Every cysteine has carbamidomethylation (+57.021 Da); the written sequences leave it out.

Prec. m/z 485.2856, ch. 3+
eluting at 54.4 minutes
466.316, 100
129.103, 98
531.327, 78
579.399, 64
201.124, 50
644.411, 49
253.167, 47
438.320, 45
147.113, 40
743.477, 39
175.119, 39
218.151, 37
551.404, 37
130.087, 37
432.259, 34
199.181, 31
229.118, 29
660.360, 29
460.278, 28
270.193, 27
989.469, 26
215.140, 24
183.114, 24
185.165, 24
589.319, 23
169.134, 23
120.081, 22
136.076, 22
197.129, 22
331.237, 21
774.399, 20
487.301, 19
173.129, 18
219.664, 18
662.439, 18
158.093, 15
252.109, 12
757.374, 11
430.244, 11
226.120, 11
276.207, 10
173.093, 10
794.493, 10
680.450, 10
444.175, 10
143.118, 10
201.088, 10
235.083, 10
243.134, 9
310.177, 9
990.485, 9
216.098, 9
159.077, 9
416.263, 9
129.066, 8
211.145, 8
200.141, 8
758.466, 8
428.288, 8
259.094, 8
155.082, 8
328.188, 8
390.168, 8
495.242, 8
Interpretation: IRPVLTNAEELAK
Estimated confidence: 0.99
Mass error: +3.4 ppm
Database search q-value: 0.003
Neutral mass: 1452.835 Da
Residues the ladder does not order: I1-R2, P3-V4
Peak assignments:
129.103: y1-H2O
130.087: y1-NH3
147.113: y1
175.119: b3-H2O++
200.141: y2-H2O
201.124: y2-NH3
218.151: y2
253.167: b2-NH3
270.193: b2
331.237: y3
438.320: a4
444.175: internal NAEE
460.278: y4
466.316: b4
551.404: a5
579.399: b5
589.319: y5
660.360: y6
662.439: b6-H2O
680.450: b6
757.374: y7-NH3
774.399: y7
794.493: b7

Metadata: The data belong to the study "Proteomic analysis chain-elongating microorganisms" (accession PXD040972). Sample conditions: organism: Clostridium kluyveri-dominated enrichment culture; material: cell pellet; medium: mineral medium. enzyme=trypsin. Mass spectrometer Q Exactive, fragmentation HCD.